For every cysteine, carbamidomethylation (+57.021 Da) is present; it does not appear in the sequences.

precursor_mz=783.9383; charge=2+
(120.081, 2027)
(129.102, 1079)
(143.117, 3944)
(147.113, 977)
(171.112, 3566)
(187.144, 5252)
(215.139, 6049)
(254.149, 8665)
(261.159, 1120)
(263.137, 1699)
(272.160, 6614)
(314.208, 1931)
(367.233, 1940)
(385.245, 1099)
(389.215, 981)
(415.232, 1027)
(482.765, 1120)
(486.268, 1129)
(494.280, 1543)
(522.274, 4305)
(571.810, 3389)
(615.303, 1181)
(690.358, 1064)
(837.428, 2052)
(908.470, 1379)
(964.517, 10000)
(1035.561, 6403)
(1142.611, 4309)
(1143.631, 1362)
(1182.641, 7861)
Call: AVTIFAPLNFAFQK - very likely
Monoisotopic mass: 1565.8606 Da | Share of listed intensity explained: 74% | Backbone bonds with an ion: 6 of 13 | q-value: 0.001 | Protein match: FAS1 domain-containing protein (NEZAVI_LOCUS14986, A0A9P0HQM4) | Protein's organism: Nezara viridula | Measured neutral mass: 1565.862 Da | Order taken from the database: A1-V2, P7-Q13
Ion assignments: 964.517 y8, 254.149 b3-H2O, 1182.641 y10, 272.160 b3, 1035.561 y9, 215.139 internal-TI, 187.144 internal-TI-CO, 143.117 a2, 171.112 b2, 120.081 immonium F, 367.233 b4-H2O, 314.208 internal-VTI, 261.159 internal-IF, 482.765 y8²⁺, 385.245 b4, 129.102 y1-H2O, 690.358 internal-PLNFAF, 147.113 y1

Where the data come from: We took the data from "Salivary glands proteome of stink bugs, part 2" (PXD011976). Organism of origin: Nezara viridula. Peptides were generated by digestion with trypsin. Mass spectrometer used: Q Exactive Plus.